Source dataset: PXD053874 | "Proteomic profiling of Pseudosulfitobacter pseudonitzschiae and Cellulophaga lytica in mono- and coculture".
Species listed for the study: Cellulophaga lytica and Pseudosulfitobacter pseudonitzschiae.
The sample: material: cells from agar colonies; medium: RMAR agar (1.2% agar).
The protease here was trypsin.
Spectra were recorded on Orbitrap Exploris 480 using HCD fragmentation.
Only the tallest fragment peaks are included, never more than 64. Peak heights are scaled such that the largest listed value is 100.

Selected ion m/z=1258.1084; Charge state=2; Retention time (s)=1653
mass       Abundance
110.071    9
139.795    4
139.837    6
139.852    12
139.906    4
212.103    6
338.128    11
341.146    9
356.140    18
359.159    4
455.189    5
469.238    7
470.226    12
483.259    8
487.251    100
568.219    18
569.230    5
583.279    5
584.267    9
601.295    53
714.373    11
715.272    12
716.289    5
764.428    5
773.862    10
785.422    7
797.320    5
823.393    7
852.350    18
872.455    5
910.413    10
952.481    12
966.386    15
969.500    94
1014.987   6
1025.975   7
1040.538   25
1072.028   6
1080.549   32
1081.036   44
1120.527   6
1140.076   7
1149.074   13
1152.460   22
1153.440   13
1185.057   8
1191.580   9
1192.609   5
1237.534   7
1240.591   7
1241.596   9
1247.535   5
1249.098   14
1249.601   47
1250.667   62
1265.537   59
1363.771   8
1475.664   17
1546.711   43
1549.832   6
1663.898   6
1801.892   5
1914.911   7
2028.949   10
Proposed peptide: MSHPDFHNGELPLAPSAINPNEK
Match probability: 99%
PTMs: none | Chemical formula: C110H167N31O35S | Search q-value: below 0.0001 | Protein match: 12-oxophytodienoate reductase (Celly_2878, F0RBP5) | Measured neutral mass: 2514.202 Da
Peak assignments:
487.251  y4
969.500  y9
1250.667  y12
1265.537  b11
601.295  y5
1249.601  p-NH3(2+)
1546.711  b14
1080.549  y20(2+)
1040.538  y10
1152.460  b10
568.219  b5
852.350  b7
356.140  b3
1475.664  b13
966.386  b8
1249.098  p-H2O(2+)
1149.074  y21(2+)
470.226  y4-NH3
952.481  y9-NH3
714.373  y6
338.128  b3-H2O
2028.949  b19
773.862  b14(2+)
110.071  Imm-H
584.267  y5-NH3
341.146  internal PNE
1363.771  y13
1185.057  b22(2+)
483.259  internal PSAIN
785.422  y7
469.238  y4-H2O
1914.911  b18
1140.076  y21-H2O(2+)
1549.832  y15
1120.527  b21(2+)
1072.028  y20-NH3(2+)
1663.898  y16
212.103  internal NP
1014.987  b19(2+)
455.189  internal NPNE
1247.535  b11-H2O
583.279  y5-H2O
872.455  y8